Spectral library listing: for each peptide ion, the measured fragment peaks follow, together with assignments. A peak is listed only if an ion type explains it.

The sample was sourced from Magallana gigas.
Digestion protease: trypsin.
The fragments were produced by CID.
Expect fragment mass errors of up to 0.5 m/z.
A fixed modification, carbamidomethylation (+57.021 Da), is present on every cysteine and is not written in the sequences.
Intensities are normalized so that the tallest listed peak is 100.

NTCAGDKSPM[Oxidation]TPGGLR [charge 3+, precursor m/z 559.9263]
    picco 216.09: 8.5 <b2>
    picco 376.23: 7.8 <b3>
    picco 422.91: 35.8 <y8(2+)>
    picco 447.17: 17.0 <b4>
    picco 488.37: 31.3 <y14(3+)>
    picco 499.25: 24.5 <y5>
    picco 500.18: 10.8 <y5 13C>
    picco 600.37: 12.2 <y6>
    picco 601.38: 5.5 <y6 13C>
    picco 616.42: 60.4 <y12(2+)>
    picco 619.33: 6.2 <b6>
    picco 642.93: 18.7 <y13-H2O(2+)>
    picco 651.98: 38.2 <y13(2+)>
    picco 723.07: 43.7 <y14-H2O(2+)>
    picco 732.02: 100.0 <y14(2+)>
    picco 834.42: 11.0 <b8>
Posterior probability: 99%

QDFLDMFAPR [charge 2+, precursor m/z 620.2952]
    picco 272.23: 5.8 <y2>
    picco 343.31: 9.9 <y3>
    picco 391.26: 2.6 <b3>
    picco 487.26: 2.3 <b4-NH3>
    picco 490.29: 7.2 <y4>
    picco 491.27: 1.8 <y4 13C>
    picco 601.20: 4.8 <b5-H2O>
    picco 602.32: 14.7 <b5-NH3>
    picco 611.47: 100.0 <prec-H2O(2+)>
    picco 733.33: 5.4 <b6-NH3>
    picco 734.30: 1.7 <b6-NH3 13C>
    picco 736.40: 10.4 <y6>
    picco 737.40: 3.2 <y6 13C>
    picco 849.45: 3.4 <y7>
    picco 850.44: 1.6 <y7 13C>
    picco 880.39: 4.6 <b7-NH3>
    picco 881.38: 1.1 <b7-NH3 13C>
    picco 897.38: 2.1 <b7>
    picco 951.40: 2.5 <b8-NH3>
    picco 968.41: 2.1 <b8>
    picco 996.50: 3.6 <y8>
    picco 997.53: 1.3 <y8 13C>
Posterior probability: 99%

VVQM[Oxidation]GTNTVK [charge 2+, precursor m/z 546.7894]
    picco 171.23: 4.0 <a2>
    picco 199.11: 7.3 <b2>
    picco 246.25: 2.8 <y2>
    picco 327.25: 7.1 <b3>
    picco 347.33: 3.9 <y3>
    picco 438.98: 47.8 <y8-H2O(2+)>
    picco 447.86: 100.0 <y8(2+)>
    picco 461.37: 4.7 <y4>
    picco 474.24: 8.2 <b4>
    picco 475.31: 1.8 <b4 13C>
    picco 497.42: 17.9 <y9(2+)>
    picco 537.53: 34.6 <prec-H2O(2+)>
    picco 562.26: 3.5 <y5>
    picco 619.33: 18.5 <y6>
    picco 620.34: 6.0 <y6 13C>
    picco 632.22: 2.5 <b6>
    picco 746.35: 2.9 <b7>
    picco 766.40: 23.2 <y7>
    picco 767.38: 6.6 <y7 13C>
    picco 847.42: 2.2 <b8>
    picco 877.51: 8.8 <y8-NH3>
    picco 878.51: 1.9 <y8-NH3 13C>
    picco 894.38: 28.9 <y8>
    picco 895.37: 9.9 <y8 13C>
    picco 928.44: 2.7 <b9-H2O>
Posterior probability: 99%

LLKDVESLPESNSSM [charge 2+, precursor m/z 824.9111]
    picco 569.34: 3.9 <b5>
    picco 654.23: 2.4 <y6>
    picco 698.41: 9.7 <b6>
    picco 699.37: 2.2 <b6 13C>
    picco 733.28: 3.2 <y7-H2O>
    picco 734.31: 4.2 <y7-NH3>
    picco 751.30: 100.0 <y7>
    picco 752.31: 21.0 <y7 13C>
    picco 767.50: 2.7 <b7-H2O>
    picco 768.54: 1.2 <b7-H2O 13C>
    picco 785.41: 7.0 <b7>
    picco 786.45: 2.7 <b7 13C>
    picco 816.07: 8.1 <prec-H2O(2+)>
    picco 864.36: 7.3 <y8>
    picco 865.39: 1.7 <y8 13C>
    picco 880.45: 7.4 <b8-H2O>
    picco 898.50: 70.8 <b8>
    picco 899.50: 23.9 <b8 13C>
    picco 951.35: 7.1 <y9>
    picco 952.38: 3.0 <y9 13C>
    picco 1080.39: 4.2 <y10>
    picco 1081.45: 2.6 <y10 13C>
    picco 1124.56: 4.0 <b10>
    picco 1125.57: 2.2 <b10 13C>
Posterior probability: 99%

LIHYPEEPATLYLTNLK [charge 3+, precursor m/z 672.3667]
    picco 475.29: 21.2 <y4>
    picco 476.29: 4.2 <y4 13C>
    picco 558.49: 24.0 <y10-H2O(2+)>
    picco 567.51: 25.7 <y10(2+) or b10-H2O(2+)>
    picco 576.29: 11.1 <b10(2+)>
    picco 588.40: 22.2 <y5>
    picco 589.47: 6.0 <y5 13C>
    picco 624.04: 41.1 <b11-H2O(2+)>
    picco 632.99: 41.0 <b11(2+)>
    picco 705.59: 9.7 <b12-H2O(2+)>
    picco 714.58: 25.6 <b12(2+)>
    picco 751.50: 41.7 <y6>
    picco 752.50: 23.5 <y6 13C>
    picco 771.10: 24.7 <b13(2+)>
    picco 821.69: 20.6 <b14(2+)>
    picco 864.60: 9.2 <y7>
    picco 865.54: 5.6 <y7 13C>
    picco 882.46: 16.6 <b7>
    picco 883.52: 9.9 <b7 13C>
    picco 895.19: 100.0 <y15(2+)>
    picco 965.58: 5.2 <y8>
    picco 966.57: 2.2 <y8 13C>
    picco 1050.48: 7.1 <b9>
    picco 1051.56: 2.9 <b9 13C>
    picco 1151.55: 2.2 <b10>
Posterior probability: 99%